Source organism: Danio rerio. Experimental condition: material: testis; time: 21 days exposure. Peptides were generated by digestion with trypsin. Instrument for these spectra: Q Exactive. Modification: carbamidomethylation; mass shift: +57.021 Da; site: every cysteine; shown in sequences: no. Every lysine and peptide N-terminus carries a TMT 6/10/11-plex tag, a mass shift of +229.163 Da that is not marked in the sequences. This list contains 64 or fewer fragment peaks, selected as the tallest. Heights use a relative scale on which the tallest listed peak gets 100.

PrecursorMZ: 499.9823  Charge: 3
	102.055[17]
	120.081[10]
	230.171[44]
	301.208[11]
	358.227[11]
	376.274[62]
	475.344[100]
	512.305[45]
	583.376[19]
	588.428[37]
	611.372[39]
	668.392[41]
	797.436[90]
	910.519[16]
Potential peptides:
* AGPGVGELIVK, 99%
Formula: C63[13C]8H122N14[15N]2O18; Theoretical neutral mass: 1496.9332 Da; Explained intensity: 98%; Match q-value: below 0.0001; Measured neutral mass: 1496.925 Da
Explained peaks:
475.34: y2
797.44: b7
376.27: y1
512.31: b4
230.17: cleaved tag
668.39: b6
611.37: b5
588.43: y3
583.38: a5
102.06: E immonium
910.52: b8
301.21: b1
358.23: b2